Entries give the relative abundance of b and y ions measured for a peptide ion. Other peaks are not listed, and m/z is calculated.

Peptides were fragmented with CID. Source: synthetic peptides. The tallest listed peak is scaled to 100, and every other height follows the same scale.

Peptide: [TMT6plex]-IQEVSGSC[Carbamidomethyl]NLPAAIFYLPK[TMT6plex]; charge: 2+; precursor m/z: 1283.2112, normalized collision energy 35
376.276; 11 [y(1)] | 471.313; 6 [b(2)] |
473.328; 100 [y(2)] | 586.413; 26 [y(3)] |
600.355; 16 [b(3)] | 681.423; 2 [y(10)++] |
699.424; 20 [b(4)] | 749.476; 16 [y(4)] |
786.456; 11 [b(5)] | 818.460; 1 [y(12)++] |
843.477; 5 [b(6)] | 890.487; 1 [y(14)++] |
896.544; 46 [y(5)] | 930.509; 16 [b(7)] |
934.003; 2 [y(15)++] | 1009.628; 14 [y(6)] |
1048.058; 1 [y(17)++] | 1080.666; 10 [y(7)] |
1090.540; 8 [b(8)] | 1151.703; 3 [y(8)] |
1204.583; 29 [b(9)] | 1248.755; 68 [y(9)] |
1317.667; 71 [b(10)] | 1361.839; 8 [y(10)] |
1414.720; 1 [b(11)] | 1475.882; 5 [y(11)] |
1485.757; 13 [b(12)] | 1556.794; 20 [b(13)] |
1635.913; 7 [y(12)] | 1669.878; 29 [b(14)] |
1722.945; 3 [y(13)] | 1779.967; 6 [y(14)] |
1816.947; 16 [b(15)] | 1866.999; 10 [y(15)] |
1966.067; 4 [y(16)] | 1980.010; 20 [b(16)]

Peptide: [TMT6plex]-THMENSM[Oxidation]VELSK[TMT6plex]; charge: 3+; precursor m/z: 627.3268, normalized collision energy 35
288.700; 1 [y(3)++] | 364.684; 2 [b(4)++] |
376.276; 32 [y(1)] | 402.755; 1 [y(5)++] |
421.705; 5 [b(5)++] | 463.308; 65 [y(2)] |
465.221; 9 [b(6)++] | 468.277; 3 [b(2)] |
476.273; 2 [y(6)++] | 519.789; 3 [y(7)++] |
538.739; 45 [b(7)++] | 576.392; 45 [y(3)] |
588.273; 47 [b(8)++] | 599.317; 7 [b(3)] |
652.794; 100 [b(9)++] | 705.434; 43 [y(4)] |
706.852; 11 [y(10)++] | 709.336; 72 [b(10)++] |
728.360; 4 [b(4)] | 752.852; 30 [b(11)++] |
775.381; 1 [y(11)++] | 804.503; 17 [y(5)] |
842.403; 4 [b(5)] | 929.435; 3 [b(6)] |
951.538; 2 [y(6)] | 1038.570; 1 [y(7)] |
1076.470; 2 [b(7)]

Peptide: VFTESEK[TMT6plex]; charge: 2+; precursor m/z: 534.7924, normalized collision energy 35
247.144; 29 [b(2)] | 348.192; 20 [b(3)] |
361.200; 2 [y(4)++] | 376.276; 69 [y(1)] |
411.724; 83 [y(5)++] | 477.234; 26 [b(4)] |
485.258; 22 [y(6)++] | 505.318; 57 [y(2)] |
564.266; 10 [b(5)] | 592.350; 100 [y(3)] |
693.309; 21 [b(6)] | 721.393; 36 [y(4)] |
822.441; 89 [y(5)]

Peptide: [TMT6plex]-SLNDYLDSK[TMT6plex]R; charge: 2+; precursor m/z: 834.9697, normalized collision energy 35
317.202; 4 [b(1)] | 430.286; 4 [b(2)] |
505.795; 16 [y(6)++] | 532.377; 2 [y(2)] |
544.329; 6 [b(3)] | 563.309; 2 [y(7)++] |
619.409; 100 [y(3)] | 620.330; 20 [y(8)++] |
659.356; 86 [b(4)] | 676.872; 2 [y(9)++] |
734.436; 6 [y(4)] | 747.914; 11 [b(9)++] |
822.419; 4 [b(5)] | 847.520; 3 [y(5)] |
935.504; 6 [b(6)] | 1010.583; 61 [y(6)] |
1050.531; 87 [b(7)] | 1125.610; 5 [y(7)] |
1137.562; 1 [b(8)] | 1239.653; 5 [y(8)] |
1352.737; 4 [y(9)] | 1494.820; 9 [b(9)]

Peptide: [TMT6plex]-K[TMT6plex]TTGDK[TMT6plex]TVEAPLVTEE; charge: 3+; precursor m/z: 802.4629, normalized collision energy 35
378.151; 8 [y(3)] | 477.219; 3 [y(4)] |
481.290; 25 [b(5)++] | 587.428; 3 [b(1)] |
659.919; 5 [b(6)++] | 687.356; 21 [y(6)] |
688.476; 8 [b(2)] | 710.442; 76 [b(7)++] |
758.393; 11 [y(7)] | 759.977; 24 [b(8)++] |
780.422; 6 [y(12)++] | 824.498; 52 [b(9)++] |
846.545; 8 [b(4)] | 860.016; 89 [b(10)++] |
887.436; 3 [y(8)] | 908.543; 8 [b(11)++] |
961.572; 10 [b(5)] | 965.085; 76 [b(12)++] |
1014.619; 100 [b(13)++] | 1065.143; 40 [b(14)++] |
1129.664; 8 [b(15)++] | 1444.810; 5 [y(11)]

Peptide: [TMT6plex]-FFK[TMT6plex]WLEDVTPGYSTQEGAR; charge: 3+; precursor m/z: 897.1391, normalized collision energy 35
303.178; 2 [y(3)] | 377.239; 2 [b(1)] |
441.286; 4 [b(3)++] | 524.307; 2 [b(2)] |
533.252; 7 [y(10)++] | 534.326; 8 [b(4)++] |
560.279; 1 [y(5)] | 583.775; 2 [y(11)++] |
590.868; 10 [b(5)++] | 655.389; 15 [b(6)++] |
661.326; 2 [y(6)] | 712.903; 100 [b(7)++] |
748.358; 11 [y(7)] | 762.437; 29 [b(8)++] |
812.961; 63 [b(9)++] | 861.487; 2 [b(10)++] |
881.565; 2 [b(3)] | 911.422; 4 [y(8)] |
968.443; 8 [y(9)] | 971.529; 3 [b(12)++] |
1015.045; 1 [b(13)++] | 1065.496; 70 [y(10)] |
1067.644; 3 [b(4)] | 1083.555; 3 [y(17)++] |
1129.599; 1 [b(15)++] | 1157.089; 5 [y(18)++] |
1166.544; 20 [y(11)] | 1180.728; 1 [b(5)] |
1194.120; 3 [b(16)++] | 1222.631; 1 [b(17)++] |
1258.149; 4 [b(18)++] | 1265.612; 23 [y(12)] |
1309.771; 1 [b(6)] | 1380.639; 6 [y(13)] |
1424.798; 3 [b(7)] | 1509.682; 4 [y(14)] |
1523.866; 2 [b(8)] | 1622.766; 1 [y(15)] |
1624.914; 5 [b(9)]

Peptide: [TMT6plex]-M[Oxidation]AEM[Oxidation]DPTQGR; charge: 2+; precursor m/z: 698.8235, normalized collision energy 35
377.206; 2 [b(1)] | 448.243; 1 [b(2)] |
558.299; 100 [y(5)] | 577.285; 2 [b(3)] |
820.362; 2 [y(7)] | 839.348; 53 [b(5)] |
1020.441; 1 [y(9)]

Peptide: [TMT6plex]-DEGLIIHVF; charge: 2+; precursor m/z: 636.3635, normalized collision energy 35
265.155; 1 [y(2)] | 345.197; 1 [b(1)] |
402.214; 7 [y(3)] | 474.240; 2 [b(2)] |
504.290; 100 [b(7)++] | 515.298; 3 [y(4)] |
553.824; 72 [b(8)++] | 644.345; 2 [b(4)] |
757.429; 12 [b(5)] | 870.513; 36 [b(6)] |
1007.572; 2 [b(7)]

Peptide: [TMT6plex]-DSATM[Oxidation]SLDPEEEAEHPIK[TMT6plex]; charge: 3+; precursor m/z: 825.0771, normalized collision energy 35
345.197; 3 [b(1)] | 362.239; 5 [y(4)++] |
376.276; 18 [y(1)] | 462.279; 5 [y(6)++] |
489.360; 8 [y(2)] | 503.266; 3 [b(3)] |
526.801; 3 [y(7)++] | 586.413; 92 [y(3)] |
591.322; 8 [y(8)++] | 604.314; 3 [b(4)] |
704.370; 100 [y(10)++] | 723.471; 13 [y(4)] |
751.349; 5 [b(5)] | 761.883; 5 [y(11)++] |
852.514; 5 [y(5)] | 923.551; 5 [y(6)] |
935.459; 5 [y(14)++] | 944.409; 26 [b(15)++] |
951.465; 8 [b(7)] | 1049.478; 5 [b(17)++] |
1065.017; 5 [y(17)++] | 1066.492; 55 [b(8)] |
1292.588; 3 [b(10)] | 1407.732; 3 [y(10)] |
1750.753; 5 [b(14)]

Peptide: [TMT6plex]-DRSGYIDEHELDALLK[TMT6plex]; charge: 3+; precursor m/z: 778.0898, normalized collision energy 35
345.197; 11 [b(1)] | 376.276; 30 [y(1)] |
404.711; 1 [b(5)++] | 461.253; 2 [b(6)++] |
489.360; 37 [y(2)] | 501.298; 2 [b(2)] |
515.821; 1 [y(7)++] | 518.767; 32 [b(7)++] |
583.288; 18 [b(8)++] | 584.350; 8 [y(8)++] |
588.330; 2 [b(3)] | 602.444; 23 [y(3)] |
645.352; 3 [b(4)] | 648.872; 2 [y(9)++] |
651.817; 15 [b(9)++] | 673.481; 47 [y(4)] |
706.385; 2 [y(10)++] | 716.339; 24 [b(10)++] |
762.927; 4 [y(11)++] | 788.508; 23 [y(5)] |
808.415; 4 [b(5)] | 830.394; 100 [b(12)++] |
844.459; 4 [y(12)++] | 865.913; 51 [b(13)++] |
872.970; 2 [y(13)++] | 901.592; 27 [y(6)] |
916.486; 3 [y(14)++] | 921.499; 5 [b(6)] |
922.455; 52 [b(14)++] | 978.997; 26 [b(15)++] |
994.536; 13 [y(15)++] | 1030.635; 12 [y(7)] |
1036.526; 29 [b(7)] | 1165.569; 6 [b(8)] |
1167.693; 6 [y(8)] | 1296.736; 7 [y(9)]

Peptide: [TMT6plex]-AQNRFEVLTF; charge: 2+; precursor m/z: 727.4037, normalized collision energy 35
267.134; 7 [y(2)] | 301.207; 4 [b(1)] |
380.218; 1 [y(3)] | 423.743; 2 [b(5)++] |
429.266; 4 [b(2)] | 488.264; 66 [b(6)++] |
537.798; 43 [b(7)++] | 543.309; 5 [b(3)] |
594.340; 92 [b(8)++] | 608.329; 3 [y(5)] |
644.864; 100 [b(9)++] | 699.410; 8 [b(4)] |
846.478; 1 [b(5)] | 911.499; 3 [y(7)] |
975.521; 10 [b(6)] | 1025.542; 4 [y(8)] |
1074.589; 14 [b(7)] | 1153.600; 8 [y(9)] |
1187.673; 20 [b(8)] | 1288.721; 1 [b(9)]

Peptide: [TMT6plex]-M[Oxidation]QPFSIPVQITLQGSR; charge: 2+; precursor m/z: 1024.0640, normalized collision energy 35
377.206; 4 [b(1)] | 447.231; 2 [y(4)] |
505.264; 8 [b(2)] | 560.315; 5 [y(5)] |
661.363; 9 [y(6)] | 749.385; 4 [b(4)] |
771.936; 1 [y(14)++] | 774.447; 6 [y(7)] |
836.417; 11 [b(5)] | 902.505; 7 [y(8)] |
949.501; 25 [b(6)] | 1001.574; 3 [y(9)] |
1098.627; 100 [y(10)] | 1145.623; 5 [b(8)] |
1211.711; 12 [y(11)] | 1273.681; 3 [b(9)] |
1298.743; 13 [y(12)] | 1386.765; 3 [b(10)] |
1445.811; 4 [y(13)] | 1487.813; 1 [b(11)] |
1542.864; 53 [y(14)] | 1600.897; 1 [b(12)] |
1670.922; 8 [y(15)] | 1728.956; 1 [b(13)] |
1873.009; 1 [b(15)]

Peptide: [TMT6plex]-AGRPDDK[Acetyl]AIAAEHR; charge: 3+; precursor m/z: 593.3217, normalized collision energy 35
175.119; 6 [y(1)] | 221.114; 1 [y(3)++] |
257.669; 6 [b(3)++] | 292.151; 1 [y(5)++] |
301.207; 2 [b(1)] | 306.195; 2 [b(4)++] |
312.178; 25 [y(2)] | 358.229; 2 [b(2)] |
363.708; 56 [b(5)++] | 384.212; 1 [y(7)++] |
421.222; 70 [b(6)++] | 441.220; 2 [y(3)] |
469.264; 2 [y(8)++] | 506.275; 13 [b(7)++] |
512.258; 9 [y(4)] | 514.330; 3 [b(3)] |
526.778; 5 [y(9)++] | 541.793; 13 [b(8)++] |
583.295; 14 [y(5)] | 584.291; 22 [y(10)++] |
598.335; 15 [b(9)++] | 611.383; 2 [b(4)] |
632.818; 2 [y(11)++] | 633.854; 32 [b(10)++] |
669.372; 36 [b(11)++] | 696.379; 11 [y(6)] |
710.868; 2 [y(12)++] | 726.410; 9 [b(5)] |
733.894; 100 [b(12)++] | 739.379; 5 [y(13)++] |
767.416; 10 [y(7)] | 802.423; 31 [b(13)++] |
841.437; 10 [b(6)] | 937.521; 26 [y(8)] |
1011.542; 1 [b(7)] | 1052.548; 13 [y(9)] |
1082.579; 2 [b(8)] | 1195.663; 1 [b(9)]